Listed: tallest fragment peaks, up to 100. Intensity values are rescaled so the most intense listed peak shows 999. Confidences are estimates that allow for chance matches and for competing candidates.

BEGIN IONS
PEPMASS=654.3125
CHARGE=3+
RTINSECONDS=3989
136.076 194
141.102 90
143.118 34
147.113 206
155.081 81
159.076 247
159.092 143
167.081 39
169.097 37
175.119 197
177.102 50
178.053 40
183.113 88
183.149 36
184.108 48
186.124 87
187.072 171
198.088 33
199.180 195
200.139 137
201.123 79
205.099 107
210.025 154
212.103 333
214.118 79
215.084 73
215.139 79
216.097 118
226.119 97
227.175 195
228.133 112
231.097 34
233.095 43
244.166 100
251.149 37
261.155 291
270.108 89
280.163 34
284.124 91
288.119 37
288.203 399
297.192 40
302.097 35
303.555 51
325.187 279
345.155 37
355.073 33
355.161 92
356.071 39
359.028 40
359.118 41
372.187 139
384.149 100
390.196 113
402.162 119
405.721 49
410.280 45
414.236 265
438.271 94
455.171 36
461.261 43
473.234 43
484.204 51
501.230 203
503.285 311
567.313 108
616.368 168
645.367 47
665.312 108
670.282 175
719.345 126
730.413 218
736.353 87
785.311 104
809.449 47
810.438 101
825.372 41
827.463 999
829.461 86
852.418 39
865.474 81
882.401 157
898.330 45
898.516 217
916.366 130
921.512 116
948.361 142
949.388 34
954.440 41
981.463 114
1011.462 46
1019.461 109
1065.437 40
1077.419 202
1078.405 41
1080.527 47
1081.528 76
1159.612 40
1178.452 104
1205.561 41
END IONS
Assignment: DATNVGDEGGFAPNILENK (secure)
PTMs: none; Elemental formula: C83H129N23O32; Calculated mass: 1959.9174 Da; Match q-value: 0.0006; Protein's organism: Homo sapiens
Peak identities: 147.113 -> y1 | 159.076 -> a2 | 187.072 -> b2 | 261.155 -> y2 | 270.108 -> b3-H2O | 288.119 -> b3 | 302.097 -> internal-GDE | 325.187 -> internal-PNI | 359.118 -> internal-GDEG | 372.187 -> y3-H2O | 384.149 -> b4-H2O | 390.196 -> y3 | 402.162 -> b4 | 405.721 -> y7-NH3++ | 414.236 -> y7++ | 438.271 -> internal-PNIL | 473.234 -> a5 | 484.204 -> b5-NH3 | 501.230 -> b5 | 503.285 -> y4 | 567.313 -> internal-PNILE | 616.368 -> y5 | 730.413 -> y6 | 809.449 -> y7-H2O | 810.438 -> y7-NH3 | 827.463 -> y7 | 916.366 -> b10 | 1159.612 -> y11

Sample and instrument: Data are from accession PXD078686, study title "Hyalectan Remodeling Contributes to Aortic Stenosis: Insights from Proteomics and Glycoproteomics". Biological source: Homo sapiens. Sample details: material: aortic valve leaflet; extract: 4 M guanidine hydrochloride extract (core matrisome), deglycosylated. enzyme=trypsin. Instrument: Q Exactive HF; fragmentation: HCD.